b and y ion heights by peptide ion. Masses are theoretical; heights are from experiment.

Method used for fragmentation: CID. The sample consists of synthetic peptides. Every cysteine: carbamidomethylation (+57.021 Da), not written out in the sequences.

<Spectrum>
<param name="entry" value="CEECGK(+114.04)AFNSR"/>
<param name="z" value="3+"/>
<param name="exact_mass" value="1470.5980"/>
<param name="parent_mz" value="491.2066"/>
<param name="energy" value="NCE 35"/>
<peaks>
  <p MZ="175.1190" intensity="0.020" ion="y1+"/>
  <p MZ="262.1510" intensity="0.150" ion="y2+"/>
  <p MZ="290.0805" intensity="0.120" ion="b2+"/>
  <p MZ="297.6534" intensity="0.040" ion="y5++"/>
  <p MZ="376.1939" intensity="0.390" ion="y3+"/>
  <p MZ="419.1231" intensity="0.300" ion="b3+"/>
  <p MZ="439.6602" intensity="0.300" ion="b6++"/>
  <p MZ="447.2330" intensity="0.400" ion="y7++"/>
  <p MZ="475.1787" intensity="0.190" ion="b7++"/>
  <p MZ="523.2623" intensity="0.840" ion="y4+"/>
  <p MZ="527.2484" intensity="0.140" ion="y8++"/>
  <p MZ="548.7130" intensity="0.070" ion="b8++"/>
  <p MZ="579.1537" intensity="0.160" ion="b4+"/>
  <p MZ="591.7697" intensity="0.170" ion="y9++"/>
  <p MZ="594.2994" intensity="1.000" ion="y5+"/>
  <p MZ="605.7344" intensity="0.030" ion="b9++"/>
  <p MZ="636.1752" intensity="0.110" ion="b5+"/>
  <p MZ="649.2504" intensity="0.020" ion="b10++"/>
  <p MZ="656.2910" intensity="0.030" ion="y10++"/>
  <p MZ="878.3131" intensity="0.020" ion="b6+"/>
  <p MZ="949.3502" intensity="0.020" ion="b7+"/>
</peaks>
</Spectrum>

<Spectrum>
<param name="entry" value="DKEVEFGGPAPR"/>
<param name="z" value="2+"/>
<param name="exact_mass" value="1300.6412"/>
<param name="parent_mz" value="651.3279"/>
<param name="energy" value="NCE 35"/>
<peaks>
  <p MZ="244.1292" intensity="0.120" ion="b2+"/>
  <p MZ="272.1717" intensity="0.080" ion="y2+"/>
  <p MZ="343.2088" intensity="0.030" ion="y3+"/>
  <p MZ="373.1718" intensity="0.240" ion="b3+"/>
  <p MZ="440.2616" intensity="0.130" ion="y4+"/>
  <p MZ="472.2402" intensity="0.240" ion="b4+"/>
  <p MZ="480.2271" intensity="0.010" ion="b9++"/>
  <p MZ="497.2831" intensity="0.200" ion="y5+"/>
  <p MZ="554.3045" intensity="0.540" ion="y6+"/>
  <p MZ="593.8144" intensity="0.660" ion="y11++"/>
  <p MZ="601.2828" intensity="0.230" ion="b5+"/>
  <p MZ="701.3729" intensity="0.770" ion="y7+"/>
  <p MZ="748.3512" intensity="0.200" ion="b6+"/>
  <p MZ="805.3727" intensity="0.100" ion="b7+"/>
  <p MZ="830.4155" intensity="1.000" ion="y8+"/>
  <p MZ="862.3941" intensity="0.060" ion="b8+"/>
  <p MZ="929.4839" intensity="0.880" ion="y9+"/>
  <p MZ="1030.4840" intensity="0.120" ion="b10+"/>
  <p MZ="1058.5265" intensity="0.660" ion="y10+"/>
  <p MZ="1127.5367" intensity="0.010" ion="b11+"/>
</peaks>
</Spectrum>

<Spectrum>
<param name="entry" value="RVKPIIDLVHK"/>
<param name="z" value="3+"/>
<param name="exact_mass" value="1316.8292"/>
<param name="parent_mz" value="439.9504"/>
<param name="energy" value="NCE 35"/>
<peaks>
  <p MZ="147.1128" intensity="0.071" ion="y1+"/>
  <p MZ="284.1717" intensity="0.643" ion="y2+"/>
  <p MZ="297.7079" intensity="0.357" ion="b5++"/>
  <p MZ="354.2500" intensity="0.357" ion="b6++"/>
  <p MZ="383.2401" intensity="0.071" ion="y3+"/>
  <p MZ="384.2718" intensity="0.214" ion="b3+"/>
  <p MZ="411.7634" intensity="0.571" ion="b7++"/>
  <p MZ="467.7896" intensity="0.214" ion="y8++"/>
  <p MZ="468.3055" intensity="0.214" ion="b8++"/>
  <p MZ="496.3242" intensity="0.143" ion="y4+"/>
  <p MZ="517.8397" intensity="0.214" ion="b9++"/>
  <p MZ="586.3691" intensity="1.000" ion="b10++"/>
  <p MZ="594.4086" intensity="0.571" ion="b5+"/>
  <p MZ="611.3511" intensity="0.286" ion="y5+"/>
  <p MZ="724.4352" intensity="0.143" ion="y6+"/>
</peaks>
</Spectrum>

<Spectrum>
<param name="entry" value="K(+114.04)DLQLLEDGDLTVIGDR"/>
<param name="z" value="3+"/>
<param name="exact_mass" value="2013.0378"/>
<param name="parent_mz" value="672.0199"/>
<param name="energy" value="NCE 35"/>
<peaks>
  <p MZ="290.1459" intensity="0.080" ion="y2+"/>
  <p MZ="330.6874" intensity="0.020" ion="y6++"/>
  <p MZ="347.1674" intensity="0.510" ion="y3+"/>
  <p MZ="356.7030" intensity="0.030" ion="b5++"/>
  <p MZ="358.1721" intensity="0.030" ion="b2+"/>
  <p MZ="387.2294" intensity="0.010" ion="y7++"/>
  <p MZ="413.2451" intensity="0.040" ion="b6++"/>
  <p MZ="460.2514" intensity="1.000" ion="y4+"/>
  <p MZ="471.2562" intensity="0.060" ion="b3+"/>
  <p MZ="473.2536" intensity="0.020" ion="y9++"/>
  <p MZ="477.7664" intensity="0.070" ion="b7++"/>
  <p MZ="530.7671" intensity="0.110" ion="y10++"/>
  <p MZ="535.2798" intensity="0.100" ion="b8++"/>
  <p MZ="559.3198" intensity="0.510" ion="y5+"/>
  <p MZ="563.7906" intensity="0.040" ion="b9++"/>
  <p MZ="595.2884" intensity="0.110" ion="y11++"/>
  <p MZ="599.3148" intensity="0.120" ion="b4+"/>
  <p MZ="621.3041" intensity="0.230" ion="b10++"/>
  <p MZ="651.8304" intensity="0.080" ion="y12++"/>
  <p MZ="660.3675" intensity="0.750" ion="y6+"/>
  <p MZ="677.8461" intensity="0.010" ion="b11++"/>
  <p MZ="708.3724" intensity="0.030" ion="y13++"/>
  <p MZ="712.3988" intensity="0.250" ion="b5+"/>
  <p MZ="728.3699" intensity="0.260" ion="b12++"/>
  <p MZ="772.4017" intensity="0.020" ion="y14++"/>
  <p MZ="773.4516" intensity="0.130" ion="y7+"/>
  <p MZ="777.9041" intensity="0.520" ion="b13++"/>
  <p MZ="825.4828" intensity="0.430" ion="b6+"/>
  <p MZ="828.9438" intensity="0.020" ion="y15++"/>
  <p MZ="834.4462" intensity="0.360" ion="b14++"/>
  <p MZ="862.9569" intensity="0.130" ion="b15++"/>
  <p MZ="886.4573" intensity="0.020" ion="y16++"/>
  <p MZ="888.4785" intensity="0.050" ion="y8+"/>
  <p MZ="920.4703" intensity="0.060" ion="b16++"/>
  <p MZ="945.5000" intensity="0.080" ion="y9+"/>
  <p MZ="954.5255" intensity="0.110" ion="b7+"/>
  <p MZ="1060.5270" intensity="0.070" ion="y10+"/>
  <p MZ="1069.5524" intensity="0.030" ion="b8+"/>
  <p MZ="1189.5696" intensity="0.040" ion="y11+"/>
  <p MZ="1241.6008" intensity="0.030" ion="b10+"/>
  <p MZ="1354.6849" intensity="0.020" ion="b11+"/>
</peaks>
</Spectrum>

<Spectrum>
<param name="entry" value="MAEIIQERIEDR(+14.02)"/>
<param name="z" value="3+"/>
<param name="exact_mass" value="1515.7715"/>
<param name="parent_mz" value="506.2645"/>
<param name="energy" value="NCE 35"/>
<peaks>
  <p MZ="189.1346" intensity="0.020" ion="y1+"/>
  <p MZ="203.0849" intensity="0.120" ion="b2+"/>
  <p MZ="304.1616" intensity="0.020" ion="y2+"/>
  <p MZ="332.1275" intensity="0.110" ion="b3+"/>
  <p MZ="351.6983" intensity="0.020" ion="y5++"/>
  <p MZ="416.2196" intensity="0.050" ion="y6++"/>
  <p MZ="433.2041" intensity="0.020" ion="y3+"/>
  <p MZ="445.2115" intensity="0.070" ion="b4+"/>
  <p MZ="480.2489" intensity="0.160" ion="y7++"/>
  <p MZ="486.2526" intensity="0.030" ion="b8++"/>
  <p MZ="536.7909" intensity="0.380" ion="y8++"/>
  <p MZ="542.7946" intensity="0.010" ion="b9++"/>
  <p MZ="546.2882" intensity="0.010" ion="y4+"/>
  <p MZ="558.2956" intensity="0.020" ion="b5+"/>
  <p MZ="593.3329" intensity="0.460" ion="y9++"/>
  <p MZ="607.3159" intensity="0.010" ion="b10++"/>
  <p MZ="657.8542" intensity="1.000" ion="y10++"/>
  <p MZ="664.8294" intensity="0.020" ion="b11++"/>
  <p MZ="693.3728" intensity="0.610" ion="y11++"/>
</peaks>
</Spectrum>

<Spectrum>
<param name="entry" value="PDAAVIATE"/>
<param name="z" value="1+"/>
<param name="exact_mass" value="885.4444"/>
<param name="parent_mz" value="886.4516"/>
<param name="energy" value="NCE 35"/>
<peaks>
  <p MZ="284.1241" intensity="0.080" ion="b3+"/>
  <p MZ="355.1612" intensity="0.210" ion="b4+"/>
  <p MZ="433.2293" intensity="0.040" ion="y4+"/>
  <p MZ="454.2296" intensity="0.550" ion="b5+"/>
  <p MZ="532.2977" intensity="0.050" ion="y5+"/>
  <p MZ="567.3137" intensity="0.800" ion="b6+"/>
  <p MZ="603.3348" intensity="0.030" ion="y6+"/>
  <p MZ="638.3508" intensity="1.000" ion="b7+"/>
  <p MZ="674.3719" intensity="0.040" ion="y7+"/>
  <p MZ="739.3985" intensity="0.800" ion="b8+"/>
</peaks>
</Spectrum>

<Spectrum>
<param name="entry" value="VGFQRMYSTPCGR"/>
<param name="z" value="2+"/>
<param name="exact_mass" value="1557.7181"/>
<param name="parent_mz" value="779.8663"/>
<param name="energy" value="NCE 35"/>
<peaks>
  <p MZ="232.1404" intensity="0.032" ion="y2+"/>
  <p MZ="304.1656" intensity="0.081" ion="b3+"/>
  <p MZ="360.1865" intensity="0.032" ion="b6++"/>
  <p MZ="392.1711" intensity="0.306" ion="y3+"/>
  <p MZ="420.6871" intensity="0.032" ion="y7++"/>
  <p MZ="432.2242" intensity="0.145" ion="b4+"/>
  <p MZ="485.2342" intensity="0.065" ion="b8++"/>
  <p MZ="486.2073" intensity="0.097" ion="y8++"/>
  <p MZ="489.2238" intensity="0.693" ion="y4+"/>
  <p MZ="535.7581" intensity="0.065" ion="b9++"/>
  <p MZ="564.2579" intensity="0.161" ion="y9++"/>
  <p MZ="584.2844" intensity="0.032" ion="b10++"/>
  <p MZ="588.3253" intensity="0.387" ion="b5+"/>
  <p MZ="590.2715" intensity="0.306" ion="y5+"/>
  <p MZ="628.2872" intensity="0.226" ion="y10++"/>
  <p MZ="664.2997" intensity="0.161" ion="b11++"/>
  <p MZ="677.3035" intensity="0.661" ion="y6+"/>
  <p MZ="692.8105" intensity="0.210" ion="b12++"/>
  <p MZ="701.8214" intensity="0.242" ion="y11++"/>
  <p MZ="719.3657" intensity="0.177" ion="b6+"/>
  <p MZ="730.3321" intensity="0.129" ion="y12++"/>
  <p MZ="840.3669" intensity="0.709" ion="y7+"/>
  <p MZ="882.4291" intensity="0.371" ion="b7+"/>
  <p MZ="969.4611" intensity="0.226" ion="b8+"/>
  <p MZ="971.4073" intensity="1.000" ion="y8+"/>
  <p MZ="1070.5088" intensity="0.855" ion="b9+"/>
  <p MZ="1127.5084" intensity="0.048" ion="y9+"/>
  <p MZ="1167.5615" intensity="0.016" ion="b10+"/>
  <p MZ="1255.5670" intensity="0.177" ion="y10+"/>
  <p MZ="1327.5922" intensity="0.097" ion="b11+"/>
  <p MZ="1384.6136" intensity="0.339" ion="b12+"/>
  <p MZ="1402.6355" intensity="0.258" ion="y11+"/>
</peaks>
</Spectrum>

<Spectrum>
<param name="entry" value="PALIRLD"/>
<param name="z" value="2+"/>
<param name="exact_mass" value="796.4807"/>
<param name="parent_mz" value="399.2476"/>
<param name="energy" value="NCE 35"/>
<peaks>
  <p MZ="169.0972" intensity="0.340" ion="b2+"/>
  <p MZ="247.1288" intensity="0.020" ion="y2+"/>
  <p MZ="276.1868" intensity="0.050" ion="b5++"/>
  <p MZ="282.1812" intensity="0.140" ion="b3+"/>
  <p MZ="315.2027" intensity="0.020" ion="y5++"/>
  <p MZ="332.7289" intensity="0.150" ion="b6++"/>
  <p MZ="516.3140" intensity="0.350" ion="y4+"/>
  <p MZ="551.3664" intensity="0.030" ion="b5+"/>
  <p MZ="629.3981" intensity="1.000" ion="y5+"/>
  <p MZ="664.4504" intensity="0.010" ion="b6+"/>
  <p MZ="700.4352" intensity="0.300" ion="y6+"/>
</peaks>
</Spectrum>

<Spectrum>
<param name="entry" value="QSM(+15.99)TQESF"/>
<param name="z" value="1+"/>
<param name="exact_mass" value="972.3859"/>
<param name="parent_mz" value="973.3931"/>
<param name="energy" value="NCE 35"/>
<peaks>
  <p MZ="363.1333" intensity="0.065" ion="b3+"/>
  <p MZ="382.1609" intensity="0.032" ion="y3+"/>
  <p MZ="464.1810" intensity="0.355" ion="b4+"/>
  <p MZ="510.2195" intensity="0.194" ion="y4+"/>
  <p MZ="592.2396" intensity="0.387" ion="b5+"/>
  <p MZ="611.2672" intensity="0.355" ion="y5+"/>
  <p MZ="721.2821" intensity="0.839" ion="b6+"/>
  <p MZ="758.3026" intensity="0.323" ion="y6+"/>
  <p MZ="808.3141" intensity="1.000" ion="b7+"/>
  <p MZ="845.3345" intensity="0.065" ion="y7+"/>
</peaks>
</Spectrum>

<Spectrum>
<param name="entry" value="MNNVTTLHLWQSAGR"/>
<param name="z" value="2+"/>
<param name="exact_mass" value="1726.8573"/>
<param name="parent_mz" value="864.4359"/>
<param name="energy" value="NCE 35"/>
<peaks>
  <p MZ="246.0907" intensity="0.010" ion="b2+"/>
  <p MZ="303.1775" intensity="0.030" ion="y3+"/>
  <p MZ="360.1336" intensity="0.090" ion="b3+"/>
  <p MZ="390.2096" intensity="0.110" ion="y4+"/>
  <p MZ="456.2238" intensity="0.010" ion="b8++"/>
  <p MZ="459.2020" intensity="0.080" ion="b4+"/>
  <p MZ="477.7488" intensity="0.030" ion="y8++"/>
  <p MZ="518.2681" intensity="0.120" ion="y5+"/>
  <p MZ="560.2497" intensity="0.030" ion="b5+"/>
  <p MZ="584.8147" intensity="0.020" ion="y10++"/>
  <p MZ="605.8055" intensity="0.010" ion="b10++"/>
  <p MZ="635.3386" intensity="0.090" ion="y11++"/>
  <p MZ="661.2974" intensity="0.070" ion="b6+"/>
  <p MZ="669.8348" intensity="0.020" ion="b11++"/>
  <p MZ="684.8727" intensity="0.110" ion="y12++"/>
  <p MZ="704.3475" intensity="0.610" ion="y6+"/>
  <p MZ="713.3508" intensity="0.020" ion="b12++"/>
  <p MZ="741.8942" intensity="0.230" ion="y13++"/>
  <p MZ="748.8694" intensity="0.020" ion="b13++"/>
  <p MZ="774.3815" intensity="0.090" ion="b7+"/>
  <p MZ="798.9157" intensity="0.170" ion="y14++"/>
  <p MZ="817.4315" intensity="0.520" ion="y7+"/>
  <p MZ="911.4404" intensity="0.260" ion="b8+"/>
  <p MZ="954.4904" intensity="1.000" ion="y8+"/>
  <p MZ="1024.5244" intensity="0.320" ion="b9+"/>
  <p MZ="1067.5745" intensity="0.270" ion="y9+"/>
  <p MZ="1168.6222" intensity="0.340" ion="y10+"/>
  <p MZ="1210.6038" intensity="0.140" ion="b10+"/>
  <p MZ="1269.6698" intensity="0.590" ion="y11+"/>
  <p MZ="1338.6624" intensity="0.080" ion="b11+"/>
  <p MZ="1368.7383" intensity="0.050" ion="y12+"/>
  <p MZ="1425.6943" intensity="0.030" ion="b12+"/>
  <p MZ="1482.7811" intensity="0.030" ion="y13+"/>
  <p MZ="1496.7314" intensity="0.060" ion="b13+"/>
  <p MZ="1553.7529" intensity="0.030" ion="b14+"/>
</peaks>
</Spectrum>

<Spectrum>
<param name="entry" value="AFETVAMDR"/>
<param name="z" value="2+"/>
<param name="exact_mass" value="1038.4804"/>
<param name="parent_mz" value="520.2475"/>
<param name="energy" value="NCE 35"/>
<peaks>
  <p MZ="175.1190" intensity="0.030" ion="y1+"/>
  <p MZ="219.1128" intensity="0.150" ion="b2+"/>
  <p MZ="290.1459" intensity="0.080" ion="y2+"/>
  <p MZ="346.6734" intensity="0.010" ion="y6++"/>
  <p MZ="348.1554" intensity="0.090" ion="b3+"/>
  <p MZ="411.1947" intensity="0.060" ion="y7++"/>
  <p MZ="421.1864" intensity="0.220" ion="y3+"/>
  <p MZ="449.2031" intensity="0.120" ion="b4+"/>
  <p MZ="484.7289" intensity="0.050" ion="y8++"/>
  <p MZ="492.2235" intensity="1.000" ion="y4+"/>
  <p MZ="548.2715" intensity="0.390" ion="b5+"/>
  <p MZ="591.2919" intensity="0.160" ion="y5+"/>
  <p MZ="619.3086" intensity="0.140" ion="b6+"/>
  <p MZ="692.3396" intensity="0.270" ion="y6+"/>
  <p MZ="750.3491" intensity="0.050" ion="b7+"/>
  <p MZ="821.3822" intensity="0.340" ion="y7+"/>
  <p MZ="865.3760" intensity="0.030" ion="b8+"/>
</peaks>
</Spectrum>